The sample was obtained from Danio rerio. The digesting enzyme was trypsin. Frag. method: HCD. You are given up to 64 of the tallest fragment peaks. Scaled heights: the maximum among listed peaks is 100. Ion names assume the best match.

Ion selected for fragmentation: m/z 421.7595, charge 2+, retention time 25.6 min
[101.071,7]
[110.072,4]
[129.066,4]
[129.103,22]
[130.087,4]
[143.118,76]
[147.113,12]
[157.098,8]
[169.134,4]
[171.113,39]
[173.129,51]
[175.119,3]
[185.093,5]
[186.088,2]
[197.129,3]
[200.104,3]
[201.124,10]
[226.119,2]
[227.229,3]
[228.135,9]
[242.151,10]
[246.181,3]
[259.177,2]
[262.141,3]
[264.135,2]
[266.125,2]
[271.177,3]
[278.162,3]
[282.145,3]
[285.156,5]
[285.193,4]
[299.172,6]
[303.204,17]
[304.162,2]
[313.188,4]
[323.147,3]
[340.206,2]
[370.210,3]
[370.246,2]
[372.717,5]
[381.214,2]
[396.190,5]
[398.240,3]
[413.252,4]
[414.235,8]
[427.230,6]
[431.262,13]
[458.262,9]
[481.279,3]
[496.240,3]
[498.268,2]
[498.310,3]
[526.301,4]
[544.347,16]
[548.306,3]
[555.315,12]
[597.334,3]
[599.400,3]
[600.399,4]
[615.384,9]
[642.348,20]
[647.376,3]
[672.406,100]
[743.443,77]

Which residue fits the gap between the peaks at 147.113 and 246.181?
Gap 99.068: valine (V), residue mass 99.068.

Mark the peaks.
147.113 [y(1) +K] | 246.181 [y(2) +V] | 303.204 [y(3) +G] | 431.262 [y(4) +Q] | 544.347 [y(5) +L] | 615.384 [y(6) +A] | 672.406 [y(7) +G] | 743.443 [y(8) +A] | 171.113 [b(2) +VA] | 228.135 [b(3) +G] | 299.172 [b(4) +A] | 597.334 [b(7) +LQG] | 129.103 [y(1)-H2O] | 130.087 [y(1)-NH3] | 285.193 [y(3)-H2O] | 413.252 [y(4)-H2O] | 414.235 [y(4)-NH3] | 143.118 [a(2)] | 271.177 [a(4)] | 129.066 [int(AG)] | 157.098 [int(GV)] | 186.088 [int(QG)] | 200.104 [int(AGA)] | 242.151 [int(LQ)] | 285.156 [int(QGV)] | 313.188 [int(ALQ)] | 370.210 [int(GALQ)] | 398.240 [int(LQGV)] | 101.071 [imm Q]

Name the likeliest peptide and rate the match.
VAGALQGVK (firm, 99%)

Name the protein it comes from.
NADH-ubiquinone oxidoreductase 75 kDa subunit, mitochondrial (ndufs1, Q5RKM2), residues 330 to 338.